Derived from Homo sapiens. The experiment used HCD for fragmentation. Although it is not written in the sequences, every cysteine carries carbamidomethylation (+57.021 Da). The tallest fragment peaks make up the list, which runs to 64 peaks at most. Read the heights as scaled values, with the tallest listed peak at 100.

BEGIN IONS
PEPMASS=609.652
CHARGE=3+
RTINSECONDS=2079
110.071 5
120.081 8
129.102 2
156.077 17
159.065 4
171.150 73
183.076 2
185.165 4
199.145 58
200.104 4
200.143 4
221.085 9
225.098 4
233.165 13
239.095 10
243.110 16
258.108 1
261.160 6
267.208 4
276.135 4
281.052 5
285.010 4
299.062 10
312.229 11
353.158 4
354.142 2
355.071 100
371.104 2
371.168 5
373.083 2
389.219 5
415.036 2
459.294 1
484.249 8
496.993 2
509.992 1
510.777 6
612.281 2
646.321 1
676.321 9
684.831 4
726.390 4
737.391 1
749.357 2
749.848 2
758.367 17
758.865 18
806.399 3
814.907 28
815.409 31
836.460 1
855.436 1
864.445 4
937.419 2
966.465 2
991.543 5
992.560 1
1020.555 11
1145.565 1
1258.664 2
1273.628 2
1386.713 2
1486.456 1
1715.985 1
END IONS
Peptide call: VVIFQQEQENKIQSH
How sure: confident
Not ruled out: n/a
PTMs: none | Elemental formula: C80H127N23O26 | Bond coverage: 10 of 14 | Protein match: Serine/threonine-protein phosphatase 2A 55 kDa regulatory subunit B alpha isoform (PPP2R2A, P63151) | Residues the ladder does not order: Q5-Q8, N10-K11
Peak identities: 110.071: imm(H), 120.081: imm(F), 156.077: y1, 171.150: a2, 199.145: b2, 225.098: y2-H2O, 233.165: IF-CO internal, 243.110: y2, 258.108: QE internal, 261.160: IF internal, 276.135: FQ internal, 312.229: b3, 353.158: y3-H2O, 354.142: y3-NH3, 371.168: y3, 389.219: IFQ internal, 459.294: b4, 484.249: y4, 676.321: y11-NH3(2+), 684.831: y11(2+), 726.390: y6, 749.357: y12-H2O(2+), 749.848: y12-NH3(2+), 758.367: y12(2+), 758.865: y12(2+) 13C, 806.399: y13-NH3(2+), 814.907: y13(2+), 815.409: y13(2+) 13C, 855.436: y7, 864.445: y14(2+), 966.465: y8-NH3